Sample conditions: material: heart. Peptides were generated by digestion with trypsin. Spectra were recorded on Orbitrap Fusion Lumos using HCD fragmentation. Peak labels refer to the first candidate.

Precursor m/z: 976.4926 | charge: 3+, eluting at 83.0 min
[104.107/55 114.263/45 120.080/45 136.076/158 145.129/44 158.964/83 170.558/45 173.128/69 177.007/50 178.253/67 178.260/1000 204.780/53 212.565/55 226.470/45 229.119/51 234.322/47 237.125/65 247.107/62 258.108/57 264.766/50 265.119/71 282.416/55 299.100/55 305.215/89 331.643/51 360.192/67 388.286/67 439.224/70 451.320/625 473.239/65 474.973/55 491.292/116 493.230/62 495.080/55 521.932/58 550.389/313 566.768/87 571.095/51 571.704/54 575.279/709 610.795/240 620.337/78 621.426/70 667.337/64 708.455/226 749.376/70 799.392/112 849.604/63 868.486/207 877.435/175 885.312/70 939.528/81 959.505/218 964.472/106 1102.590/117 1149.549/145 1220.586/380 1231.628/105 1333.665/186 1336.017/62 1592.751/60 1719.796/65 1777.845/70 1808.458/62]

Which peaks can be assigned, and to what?
m/z 451.320: y1 +K[TMTpro]
m/z 550.389: y2 +V
m/z 621.426: y3 +A
m/z 708.455: y4 +S
m/z 868.486: y5 +C[Carbamidomethyl]
m/z 939.528: y6 +A
m/z 1102.590: y7 +Y
m/z 1231.628: y8 +E
m/z 491.292: b1 +[TMTpro]-W
m/z 620.337: b2 +E
m/z 749.376: b3 +E
m/z 877.435: b4 +Q
m/z 964.472: b5 +S
m/z 1149.549: b7 +QG
m/z 1220.586: b8 +A
m/z 1333.665: b9 +I
m/z 493.230: YTVE internal
m/z 136.076: Imm-Y
m/z 305.215: intact tag

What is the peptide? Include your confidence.
[TMTpro]-WEEQSQGAIYTVEYAC[Carbamidomethyl]SAVK[TMTpro]
ID confidence: highly likely

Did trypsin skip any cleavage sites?
No missed sites.

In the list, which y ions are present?
y1, y2, y3, y4, y5, y6, y7 and y8.

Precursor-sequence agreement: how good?
Error in ppm: -3.7 (calculated m/z 976.4962).

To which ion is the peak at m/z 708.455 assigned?
m/z 708.455 is due to y4, that is, the last 4 residues (SAVK), charge 1+.